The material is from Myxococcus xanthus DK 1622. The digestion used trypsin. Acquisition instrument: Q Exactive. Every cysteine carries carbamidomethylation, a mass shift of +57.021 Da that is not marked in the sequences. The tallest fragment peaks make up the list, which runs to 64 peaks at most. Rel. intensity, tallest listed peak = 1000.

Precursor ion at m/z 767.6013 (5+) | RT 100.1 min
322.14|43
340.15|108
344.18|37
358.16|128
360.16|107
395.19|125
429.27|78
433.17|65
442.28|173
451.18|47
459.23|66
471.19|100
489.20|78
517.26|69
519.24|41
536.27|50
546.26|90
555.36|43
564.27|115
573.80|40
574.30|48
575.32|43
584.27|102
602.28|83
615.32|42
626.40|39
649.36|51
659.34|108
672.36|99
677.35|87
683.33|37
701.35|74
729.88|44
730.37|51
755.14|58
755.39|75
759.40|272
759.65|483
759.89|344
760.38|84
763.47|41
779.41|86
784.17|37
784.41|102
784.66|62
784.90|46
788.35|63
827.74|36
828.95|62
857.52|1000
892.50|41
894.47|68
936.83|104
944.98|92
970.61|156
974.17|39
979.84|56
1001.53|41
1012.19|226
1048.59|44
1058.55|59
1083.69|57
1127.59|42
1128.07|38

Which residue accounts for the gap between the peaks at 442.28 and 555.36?
Difference 113.08, in line with leucine or isoleucine (L/I) (residue mass 113.08).

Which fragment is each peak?
ion	m/z
y(4)+	442.28
y(5)+ +I	555.36
y(6)+ +A	626.40
y(7)+ +H	763.47
y(8)+ +E	892.50
y(10)+ +GV	1048.59
y(11)++ +T	575.32
y(13)++ +GH	672.36
y(14)++ +D	729.88
y(15)++ +V	779.41
y(16)++ +V	828.95
y(17)++ +M	894.47
y(18)++ +T	944.98
y(19)++ +L	1001.53
y(20)++ +N	1058.55
y(27)+++	936.83
y(28)+++ +E	979.84
y(29)+++ +P	1012.19
b(3)+ +ELD	358.16
b(4)+ +M	489.20
b(5)+ +L	602.28
b(6)+ +V	701.35
b(3)-H2O+	340.15
b(4)-H2O+	471.19
b(5)-H2O+	584.27
b(6)-H2O+	683.33
internal-LDM	360.16
internal-DMLV	459.23
y(14)++ iso1	730.37

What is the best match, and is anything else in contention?
ELDMLVVPEGGSLLQHNLTMVVDGHTGVEHAIPVAR
Assignment confidence: near certain, 99%
Apparently also in the isolation window: GYTELLPPYLVLR (2+), giving b(3)+ 322.14, b(4)+ 451.18, b(5)+ 564.27, b(6)+ 677.35, y(7)+ 857.52, y(8)+ 970.61, y(9)+ 1083.69